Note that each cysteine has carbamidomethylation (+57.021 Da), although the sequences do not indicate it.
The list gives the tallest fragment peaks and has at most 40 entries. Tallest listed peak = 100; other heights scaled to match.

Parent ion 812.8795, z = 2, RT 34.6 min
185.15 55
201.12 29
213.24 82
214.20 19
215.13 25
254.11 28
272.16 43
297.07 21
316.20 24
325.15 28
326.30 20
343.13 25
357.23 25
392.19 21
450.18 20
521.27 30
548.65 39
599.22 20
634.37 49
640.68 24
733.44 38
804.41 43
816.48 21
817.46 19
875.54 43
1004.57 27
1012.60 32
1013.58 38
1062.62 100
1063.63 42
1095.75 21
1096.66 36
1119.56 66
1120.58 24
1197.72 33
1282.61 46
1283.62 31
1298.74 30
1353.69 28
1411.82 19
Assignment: EAAAYDEAAVLENMK (prob. 0.99)
Chemical formula: C69H109N17O26S
Precursor error: -0.4 ppm
Intensity explained: 44%
Precursor neutral mass: 1623.744 Da
Order not shown by the fragments: E1-A2, N13-K15
Labelled peaks: 1119.56 -> y10+, 634.37 -> y5+, 1282.61 -> y11+, 804.41 -> y7+, 272.16 -> b3+, 875.54 -> y8+, 733.44 -> y6+, 1283.62 -> y11+ isotope, 521.27 -> y4+, 201.12 -> b2+, 254.11 -> b3-H2O+, 1353.69 -> y12+, 325.15 -> b4-H2O+, 1004.57 -> y9+, 343.13 -> b4+, 1120.58 -> y10+ isotope, 392.19 -> y3+

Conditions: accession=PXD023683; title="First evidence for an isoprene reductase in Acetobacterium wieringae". Sample details: organism: enrichment culture (Acetobacterium wieringae and Comamonas sp.); material: cells; medium: H2/bicarbonate minimal medium; treatment: isoprene; time: 10 days. The protease here was trypsin. Spectra were recorded on Orbitrap Fusion Lumos using HCD fragmentation. Fragment masses are of low resolution, good to about 0.5 m/z.